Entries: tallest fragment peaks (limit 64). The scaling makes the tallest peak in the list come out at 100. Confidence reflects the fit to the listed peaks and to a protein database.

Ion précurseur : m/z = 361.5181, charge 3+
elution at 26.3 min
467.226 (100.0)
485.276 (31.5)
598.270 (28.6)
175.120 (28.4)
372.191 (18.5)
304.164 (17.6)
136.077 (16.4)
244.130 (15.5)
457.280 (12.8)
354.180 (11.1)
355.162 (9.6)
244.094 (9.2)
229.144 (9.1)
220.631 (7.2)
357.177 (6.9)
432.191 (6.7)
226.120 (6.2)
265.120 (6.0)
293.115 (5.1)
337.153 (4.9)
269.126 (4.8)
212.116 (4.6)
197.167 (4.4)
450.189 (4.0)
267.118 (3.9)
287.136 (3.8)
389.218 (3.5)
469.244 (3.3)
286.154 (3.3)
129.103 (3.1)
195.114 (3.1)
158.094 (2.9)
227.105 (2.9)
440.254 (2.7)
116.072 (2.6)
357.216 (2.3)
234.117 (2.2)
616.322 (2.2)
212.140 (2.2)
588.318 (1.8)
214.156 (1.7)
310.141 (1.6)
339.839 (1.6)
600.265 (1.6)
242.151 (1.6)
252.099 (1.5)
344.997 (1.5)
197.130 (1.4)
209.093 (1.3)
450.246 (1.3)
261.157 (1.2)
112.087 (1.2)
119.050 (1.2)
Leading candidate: KDQIMYER
Match confidence: 99%
Mods: none | Theoretical neutral mass: 1081.5226 Da | Error: +9.1 ppm | Bond coverage: 6 of 7 | Neutral mass: 1081.532 Da
Peak assignments: 175.120 [y1 +R], 304.164 [y2 +E], 467.226 [y3 +Y], 234.117 [y3^2], 598.270 [y4 +M], 244.130 [b2 +KD], 372.191 [b3 +Q], 485.276 [b4 +I], 616.322 [b5 +M], 158.094 [y1-17], 286.154 [y2-18], 287.136 [y2-17], 226.120 [b2-18], 227.105 [b2-17], 354.180 [b3-18], 355.162 [b3-17], 457.280 [a4], 588.318 [a5], 214.156 [internal QI-28], 242.151 [internal QI], 244.094 [internal DQ], 265.120 [internal YE-28], 293.115 [internal YE], 357.177 [internal DQI], 112.087 [imm R-17], 136.077 [imm Y]

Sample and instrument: Taxon: Homo sapiens. The sample was digested using trypsin. The peptide ions were fragmented by HCD.